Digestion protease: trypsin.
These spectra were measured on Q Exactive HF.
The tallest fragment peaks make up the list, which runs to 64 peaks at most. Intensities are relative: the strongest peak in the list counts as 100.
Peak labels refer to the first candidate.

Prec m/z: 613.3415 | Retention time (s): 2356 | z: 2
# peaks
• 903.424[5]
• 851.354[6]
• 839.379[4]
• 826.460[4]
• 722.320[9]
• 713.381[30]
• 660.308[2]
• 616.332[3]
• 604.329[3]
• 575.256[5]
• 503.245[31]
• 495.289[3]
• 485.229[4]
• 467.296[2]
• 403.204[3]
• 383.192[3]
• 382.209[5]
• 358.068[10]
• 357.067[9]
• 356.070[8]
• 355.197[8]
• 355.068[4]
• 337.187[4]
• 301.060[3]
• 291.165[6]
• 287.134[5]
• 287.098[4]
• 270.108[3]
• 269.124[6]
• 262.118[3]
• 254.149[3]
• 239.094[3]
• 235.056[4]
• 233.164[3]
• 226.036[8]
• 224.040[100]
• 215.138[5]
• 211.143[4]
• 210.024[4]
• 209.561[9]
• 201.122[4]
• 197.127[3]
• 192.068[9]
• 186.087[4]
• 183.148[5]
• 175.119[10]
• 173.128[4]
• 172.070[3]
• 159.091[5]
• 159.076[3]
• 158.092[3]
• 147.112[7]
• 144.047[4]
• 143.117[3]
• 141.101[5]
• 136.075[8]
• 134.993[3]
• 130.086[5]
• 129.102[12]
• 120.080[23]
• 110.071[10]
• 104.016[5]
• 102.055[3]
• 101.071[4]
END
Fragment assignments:
mz,ion
147.112,y1+
291.165,y3+
503.245,y5+
616.332,y6+
713.381,y7+
826.460,y8+
186.087,b2+
287.134,b3+
129.102,y1-H2O+
130.086,y1-NH3+
485.229,y5-H2O+
269.124,b3-H2O+
270.108,b3-NH3+
382.209,b4-H2O+
383.192,b4-NH3+
495.289,b5-H2O+
101.071,a1+
158.092,a2+
Top candidate: QGTLIPLPDGSK
Est. probability: 99%
PTMs: none | Precursor error: -2.4 ppm | Bond coverage: 8 of 11 | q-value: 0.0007 | Neutral mass: 1224.668 Da | Stretches of unproven order: Q1-G2, P8-D9, G10-S11